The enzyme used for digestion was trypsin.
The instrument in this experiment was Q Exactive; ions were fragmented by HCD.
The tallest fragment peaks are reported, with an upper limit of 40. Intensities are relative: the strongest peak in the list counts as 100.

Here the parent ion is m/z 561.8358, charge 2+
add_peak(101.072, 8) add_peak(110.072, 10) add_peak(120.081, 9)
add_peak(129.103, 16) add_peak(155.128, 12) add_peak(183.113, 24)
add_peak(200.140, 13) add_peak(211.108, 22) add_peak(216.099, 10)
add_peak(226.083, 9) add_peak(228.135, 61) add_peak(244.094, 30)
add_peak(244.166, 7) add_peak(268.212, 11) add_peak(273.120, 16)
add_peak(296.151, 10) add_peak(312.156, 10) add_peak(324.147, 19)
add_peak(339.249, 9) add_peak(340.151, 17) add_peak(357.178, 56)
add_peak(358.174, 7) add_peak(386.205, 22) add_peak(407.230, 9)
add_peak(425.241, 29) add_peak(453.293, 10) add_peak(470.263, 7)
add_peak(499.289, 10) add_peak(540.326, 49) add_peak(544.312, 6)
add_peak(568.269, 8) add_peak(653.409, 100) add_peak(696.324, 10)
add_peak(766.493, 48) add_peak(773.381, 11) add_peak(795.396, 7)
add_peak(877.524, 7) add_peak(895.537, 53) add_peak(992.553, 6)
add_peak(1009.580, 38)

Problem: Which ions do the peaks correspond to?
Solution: 155.128 -> y1 +K(+8), 268.212 -> y2 +L, 339.249 -> y3 +A, 453.293 -> y4 +N, 540.326 -> y5 +S, 653.409 -> y6 +L, 766.493 -> y7 +I, 895.537 -> y8 +E, 1009.580 -> y9 +N, 228.135 -> b2 +IN, 357.178 -> b3 +E, 470.263 -> b4 +I, 877.524 -> y8-H2O, 992.553 -> y9-NH3, 211.108 -> b2-NH3, 340.151 -> b3-NH3, 200.140 -> a2, 216.099 -> internal NE-CO, 226.083 -> internal NE-H2O, 244.094 -> internal NE, 273.120 -> internal SNA, 386.205 -> internal LSNA

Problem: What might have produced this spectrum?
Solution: {"INEILSNALK(+8)": 0.99}

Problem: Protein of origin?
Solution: Heterogeneous nuclear ribonucleoprotein M (HNRNPM, P52272), residues 372 to 381.

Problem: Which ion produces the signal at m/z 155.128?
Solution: That peak, m/z 155.128, is y1: the last residue (K), charge 1+.

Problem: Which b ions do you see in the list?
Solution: b2, b3 and b4.

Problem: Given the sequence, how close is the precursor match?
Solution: Theory gives m/z 561.8341; the error is then +3.1 ppm.